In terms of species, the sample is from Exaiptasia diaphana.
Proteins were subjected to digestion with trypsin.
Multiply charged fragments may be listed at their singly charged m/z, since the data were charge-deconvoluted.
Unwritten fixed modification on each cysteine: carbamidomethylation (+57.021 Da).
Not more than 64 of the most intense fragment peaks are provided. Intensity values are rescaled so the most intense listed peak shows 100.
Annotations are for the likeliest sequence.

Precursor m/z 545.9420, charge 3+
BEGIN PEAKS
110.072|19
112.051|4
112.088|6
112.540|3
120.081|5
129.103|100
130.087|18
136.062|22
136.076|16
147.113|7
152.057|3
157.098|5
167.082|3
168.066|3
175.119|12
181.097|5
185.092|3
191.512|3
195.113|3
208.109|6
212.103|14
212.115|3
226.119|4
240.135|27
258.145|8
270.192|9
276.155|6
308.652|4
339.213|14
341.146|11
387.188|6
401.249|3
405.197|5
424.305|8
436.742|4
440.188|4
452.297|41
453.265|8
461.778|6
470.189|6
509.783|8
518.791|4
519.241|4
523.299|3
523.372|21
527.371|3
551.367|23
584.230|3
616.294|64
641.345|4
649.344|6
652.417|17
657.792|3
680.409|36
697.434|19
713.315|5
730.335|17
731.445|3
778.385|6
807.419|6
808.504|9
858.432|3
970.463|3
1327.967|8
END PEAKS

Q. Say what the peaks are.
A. 112.088: imm R-NH3; 129.103: y1-H2O; 130.087: y1-NH3; 147.113: y1; 212.103: int. NP; 258.145: y2-H2O; 270.192: b2; 276.155: y2; 308.652: y5^2; 339.213: b3-H3PO4; 341.146: int. PNE; 387.188: y3-H2O; 405.197: y3; 452.297: b4-H3PO4; 461.778: b8-H3PO4^2; 470.189: int. PNEE; 519.241: y4; 551.367: b5-H3PO4; 616.294: y5; 649.344: b5; 680.409: b6-H3PO4; 713.315: y6-NH3; 730.335: y6; 778.385: b6; 808.504: b7-H3PO4; 858.432: y7

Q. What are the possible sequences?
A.
#1 RIS[Phospho]IVEKNPNEEK 0.99

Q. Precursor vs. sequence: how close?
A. +0.8 ppm, based on a calculated m/z of 545.9416.